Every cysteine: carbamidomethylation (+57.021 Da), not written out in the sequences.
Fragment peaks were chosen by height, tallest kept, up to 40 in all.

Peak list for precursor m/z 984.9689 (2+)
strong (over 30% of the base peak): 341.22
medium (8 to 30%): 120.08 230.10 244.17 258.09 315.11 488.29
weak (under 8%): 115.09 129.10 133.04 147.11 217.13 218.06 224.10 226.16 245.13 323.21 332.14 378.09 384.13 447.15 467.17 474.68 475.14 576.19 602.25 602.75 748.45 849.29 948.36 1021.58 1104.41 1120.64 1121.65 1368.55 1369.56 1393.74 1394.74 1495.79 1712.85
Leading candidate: PCGCTGSEVSSVFIFPPK
Chance of being right: 99%
Chemical formula: C87H133N21O27S2 | Calculated mass: 1967.9121 Da | Bonds covered: 12 of 17 | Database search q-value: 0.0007 | Termini: one end was not made by the enzyme
Annotated peaks: 147.11 y1; 244.17 y2; 341.22 y3; 488.29 y4; 748.45 y6; 1021.58 y9; 1120.64 y10; 1393.74 y13; 258.09 b2; 315.11 b3; 475.14 b4; 576.19 b5; 849.29 b8; 948.36 b9; 1368.55 b13; 129.10 y1-H2O; 226.16 y2-H2O; 323.21 y3-H2O; 1104.41 b11-H2O; 230.10 a2; 447.15 a4; 217.13 internal FP-CO; 218.06 internal CG; 245.13 internal FP; 378.09 internal CGC; 120.08 immonium F; 133.04 immonium C(cam); 1121.65 y10 iso1; 1369.56 b13 iso1; 1394.74 y13 iso1

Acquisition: Origin (species): Homo sapiens. The digesting enzyme was trypsin. The measurements used Q Exactive as the mass spectrometer and HCD for fragmentation.